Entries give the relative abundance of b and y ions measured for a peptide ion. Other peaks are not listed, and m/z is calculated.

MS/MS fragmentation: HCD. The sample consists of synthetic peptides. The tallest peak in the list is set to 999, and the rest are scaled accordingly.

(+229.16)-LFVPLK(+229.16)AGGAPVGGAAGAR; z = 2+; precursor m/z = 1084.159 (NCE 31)
175.119	200	y1
303.178	30	y3
343.254	290	b1
374.215	30	y4
445.252	20	y5
490.323	440	b2
559.295	50	y7
589.391	999	b3
684.899	50	y14 2+
755.416	180	y9
789.968	559	y16 2+
799.528	60	b5
839.502	130	y17 2+
883.474	50	y11
913.036	160	y18 2+
933.074	40	b16 2+
940.496	210	y12
961.585	30	b17 2+
1011.533	240	y13
1156.786	130	b6
1227.823	90	b7
1368.791	60	y14
1412.903	90	b10
1578.928	819	y16
1677.996	100	y17
1825.065	60	y18

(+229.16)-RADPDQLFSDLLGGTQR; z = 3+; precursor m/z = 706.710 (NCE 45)
175.119	180	y1
193.639	70	b1 2+
229.158	20	b2 2+
286.671	999	b3 2+
303.178	20	y2
335.198	20	b4 2+
386.271	50	b1
392.711	549	b5 2+
404.225	10	y3
456.740	190	b6 2+
457.308	30	b2
461.247	30	y4
513.282	60	b7 2+
518.268	190	y5
572.335	340	b3
586.817	20	b8 2+
631.352	120	y6
669.388	10	b4
687.846	60	b10 2+
744.436	180	y7
784.415	200	b5
859.463	50	y8
912.474	90	b6
946.495	100	y9
1025.558	20	b7
1093.564	60	y10
1206.648	10	y11
1374.685	20	b10

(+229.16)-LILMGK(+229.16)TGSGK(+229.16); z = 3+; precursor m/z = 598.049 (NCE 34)
343.254	639	b1
376.276	509	y1
433.297	110	y2
456.338	380	b2
520.329	70	y3
546.843	450	y7 2+
557.875	280	b6 2+
569.422	320	b3
577.351	300	y4
608.399	200	b7 2+
612.363	539	y8 2+
668.905	799	y9 2+
678.398	220	y5
680.425	70	b9 2+
700.463	150	b4
708.936	80	b10 2+
725.447	999	y10 2+
757.484	50	b5

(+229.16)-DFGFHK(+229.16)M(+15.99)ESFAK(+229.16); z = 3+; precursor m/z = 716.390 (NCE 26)
345.197	685	b1
376.276	470	y1
447.313	333	y2
492.266	215	b2
594.381	294	y3
595.840	744	b6 2+
657.878	646	y7 2+
669.357	333	b7 2+
681.413	588	y4
726.408	411	y8 2+
733.879	901	b8 2+
777.395	196	b9 2+
799.942	196	y9 2+
810.456	372	y5
828.453	255	y10 2+
833.414	353	b5
850.929	392	b10 2+
886.448	411	b11 2+
901.987	999	y11 2+
957.491	235	y6

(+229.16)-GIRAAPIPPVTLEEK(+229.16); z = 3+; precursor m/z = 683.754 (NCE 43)
253.163	10	y2 2+
278.692	380	b3 2+
287.192	100	b1
314.211	140	b4 2+
349.729	509	b5 2+
376.276	999	y1
398.256	939	b6 2+
400.276	160	b2
454.798	470	b7 2+
503.324	839	b8 2+
505.318	719	y2
522.811	40	y7 2+
551.850	260	b9 2+
556.377	160	b3
571.337	170	y8 2+
601.385	80	b10 2+
627.414	90	b4
634.361	579	y3
651.908	40	b11 2+
698.451	180	b5
708.450	20	b12 2+
747.445	310	y4
795.504	150	b6
848.493	460	y5
908.588	330	b7
947.561	120	y6
1044.614	180	y7
1141.667	60	y8

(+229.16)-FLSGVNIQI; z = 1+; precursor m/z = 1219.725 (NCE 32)
260.160	30	y2
377.239	460	b1
490.323	420	b2
577.355	330	b3
634.376	579	b4
733.445	559	b5
847.488	999	b6
960.572	400	b7
1088.630	210	b8

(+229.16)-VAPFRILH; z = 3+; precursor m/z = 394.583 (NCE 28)
156.077	829	y1
269.161	50	y2
269.677	10	y4 2+
329.239	100	b1
382.245	30	y3
391.737	80	y6 2+
400.276	420	b2
400.753	529	b5 2+
427.256	70	y7 2+
457.295	390	b6 2+
513.837	999	b7 2+
538.346	90	y4
644.397	90	b4
685.414	60	y5
782.467	100	y6
853.504	80	y7
913.582	10	b6